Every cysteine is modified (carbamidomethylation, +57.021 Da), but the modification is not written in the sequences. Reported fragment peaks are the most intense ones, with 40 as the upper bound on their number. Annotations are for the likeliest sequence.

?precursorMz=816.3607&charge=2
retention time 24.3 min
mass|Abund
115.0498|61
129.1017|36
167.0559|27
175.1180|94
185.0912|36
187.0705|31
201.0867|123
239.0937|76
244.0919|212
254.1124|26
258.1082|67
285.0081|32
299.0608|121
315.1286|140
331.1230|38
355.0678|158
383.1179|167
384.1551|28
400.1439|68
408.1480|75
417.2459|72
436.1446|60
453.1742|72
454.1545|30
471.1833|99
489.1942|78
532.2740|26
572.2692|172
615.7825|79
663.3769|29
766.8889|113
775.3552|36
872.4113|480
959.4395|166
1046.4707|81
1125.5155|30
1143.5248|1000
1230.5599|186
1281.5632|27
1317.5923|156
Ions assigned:
ion	m/z
y1	175.1180
y3	417.2459
y4	532.2740
y7	775.3552
y8	872.4113
y9	959.4395
y10	1046.4707
y11	1143.5248
y11^2	572.2692
y12	1230.5599
y12^2	615.7825
y13	1317.5923
b2	115.0498
b3	244.0919
b4	315.1286
b6	489.1942
y11-18	1125.5155
b5-18	384.1551
b6-18	471.1833
int SP	185.0912
int GE	187.0705
int EA	201.0867
int GEA	258.1082
Likeliest peptide: GGEASSPSSPGGEDLER (near certain, 99%)
Modifications: none
Chemical formula: C64H102N20O30
Calculated monoisotopic mass: 1630.7071 Da
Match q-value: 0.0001
Residues whose order the peaks leave open: G11-E13, L15-E16

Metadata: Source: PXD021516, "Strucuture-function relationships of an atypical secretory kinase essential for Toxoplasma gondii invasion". In terms of species, the sample is from Toxoplasma gondii GT1. Peptides were generated by digestion with trypsin. The instrument used was Q Exactive Plus.